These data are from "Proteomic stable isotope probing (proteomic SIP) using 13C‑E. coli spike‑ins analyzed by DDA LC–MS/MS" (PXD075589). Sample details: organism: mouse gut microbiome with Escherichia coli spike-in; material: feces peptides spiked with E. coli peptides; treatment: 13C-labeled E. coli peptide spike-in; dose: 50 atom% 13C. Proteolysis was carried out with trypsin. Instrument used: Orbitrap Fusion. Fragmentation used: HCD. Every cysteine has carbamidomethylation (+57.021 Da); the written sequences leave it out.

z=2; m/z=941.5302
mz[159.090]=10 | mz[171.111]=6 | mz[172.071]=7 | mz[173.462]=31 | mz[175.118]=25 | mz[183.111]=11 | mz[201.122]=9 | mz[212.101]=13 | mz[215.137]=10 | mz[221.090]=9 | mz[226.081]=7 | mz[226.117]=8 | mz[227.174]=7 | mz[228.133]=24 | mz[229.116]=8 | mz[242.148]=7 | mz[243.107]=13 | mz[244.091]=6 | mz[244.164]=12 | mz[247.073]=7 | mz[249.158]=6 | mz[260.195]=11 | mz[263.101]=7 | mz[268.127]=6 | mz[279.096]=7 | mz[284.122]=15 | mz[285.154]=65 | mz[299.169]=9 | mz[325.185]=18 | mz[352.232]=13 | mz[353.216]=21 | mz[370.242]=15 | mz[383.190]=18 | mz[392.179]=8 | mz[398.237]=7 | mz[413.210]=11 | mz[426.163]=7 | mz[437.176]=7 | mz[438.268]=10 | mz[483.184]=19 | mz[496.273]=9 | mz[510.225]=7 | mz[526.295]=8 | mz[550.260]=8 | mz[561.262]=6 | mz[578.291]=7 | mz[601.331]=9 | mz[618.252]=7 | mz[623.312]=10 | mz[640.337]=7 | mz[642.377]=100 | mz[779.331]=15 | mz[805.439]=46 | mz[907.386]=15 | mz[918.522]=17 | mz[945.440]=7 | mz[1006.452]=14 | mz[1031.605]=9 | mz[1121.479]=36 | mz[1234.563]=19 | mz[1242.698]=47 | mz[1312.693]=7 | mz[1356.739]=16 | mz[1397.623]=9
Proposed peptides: {"LNGIQNPNLIYPGEVLK": "99%"}
Formula: C86H140N22O25
Monoisotopic mass: 1881.0360 Da
Error: +5.2 ppm
Observed mass: 1881.046 Da
Order not fixed by the main ion series: L1-N2, P7-N8, P12-V15, L16-K17
Annotated peaks: 642.377 [y6], 285.154 [b3], 1242.698 [y11], 805.439 [y7], 228.133 [b2], 325.185 [internal PNL], 383.190 [internal PGEV], 918.522 [y8], 1356.739 [y12], 284.122 [internal PGE], 370.242 [a4], 260.195 [y2], 413.210 [internal NGIQ], 623.312 [b6-NH3], 438.268 [internal PNLI], 299.169 [internal GIQ], 601.331 [internal PNLIY], 496.273 [internal PGEVL], 1031.605 [y9], 526.295 [b5], 640.337 [b6], 398.237 [b4], 268.127 [b3-NH3]